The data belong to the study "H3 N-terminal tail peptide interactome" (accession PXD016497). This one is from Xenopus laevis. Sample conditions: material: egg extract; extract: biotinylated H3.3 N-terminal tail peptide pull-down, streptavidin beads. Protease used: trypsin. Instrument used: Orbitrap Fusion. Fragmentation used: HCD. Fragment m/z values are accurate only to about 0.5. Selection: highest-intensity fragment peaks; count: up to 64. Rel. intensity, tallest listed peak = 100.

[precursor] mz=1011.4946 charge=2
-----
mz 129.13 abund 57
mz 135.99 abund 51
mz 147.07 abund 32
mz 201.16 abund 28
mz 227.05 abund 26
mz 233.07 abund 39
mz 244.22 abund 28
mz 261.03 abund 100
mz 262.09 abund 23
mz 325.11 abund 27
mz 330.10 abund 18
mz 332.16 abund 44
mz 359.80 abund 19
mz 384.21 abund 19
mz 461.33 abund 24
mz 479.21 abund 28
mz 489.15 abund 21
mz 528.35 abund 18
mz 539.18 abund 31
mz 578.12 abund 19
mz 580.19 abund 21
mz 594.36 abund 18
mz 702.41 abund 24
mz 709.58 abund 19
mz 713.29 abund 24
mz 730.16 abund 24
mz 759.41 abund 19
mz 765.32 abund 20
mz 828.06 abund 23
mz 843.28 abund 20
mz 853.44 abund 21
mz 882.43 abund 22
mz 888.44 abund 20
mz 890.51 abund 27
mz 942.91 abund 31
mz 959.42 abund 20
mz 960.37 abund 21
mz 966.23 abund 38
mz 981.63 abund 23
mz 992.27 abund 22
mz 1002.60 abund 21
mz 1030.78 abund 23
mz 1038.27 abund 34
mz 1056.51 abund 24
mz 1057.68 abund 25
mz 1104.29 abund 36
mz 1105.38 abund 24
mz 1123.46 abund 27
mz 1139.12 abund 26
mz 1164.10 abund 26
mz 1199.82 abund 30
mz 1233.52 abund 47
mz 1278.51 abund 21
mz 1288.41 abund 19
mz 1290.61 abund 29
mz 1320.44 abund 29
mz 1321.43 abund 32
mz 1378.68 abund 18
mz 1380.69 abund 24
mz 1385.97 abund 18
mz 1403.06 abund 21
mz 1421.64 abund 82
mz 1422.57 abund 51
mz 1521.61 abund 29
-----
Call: GAIPYVTSEYDFTVFGAGK (98%)
PTMs: none
Calculated monoisotopic mass: 2020.9782 Da
Precursor mass error: -1.8 ppm
Explained intensity: 26%
Cleavages seen: 6 of 18
Observed mass: 2020.975 Da
Stretches of unproven order: G1-V6, E9-V14, G16-G18
Peaks accounted for:
b2+ or y1-H2O+	129.13
immonium Y	135.99
y1+	147.07
y4+	332.16
y5+	479.21
b7+	702.41
parent-H2O++	1002.60
y11+	1233.52
y12+	1320.44
y13+	1421.64
y13+ M+1	1422.57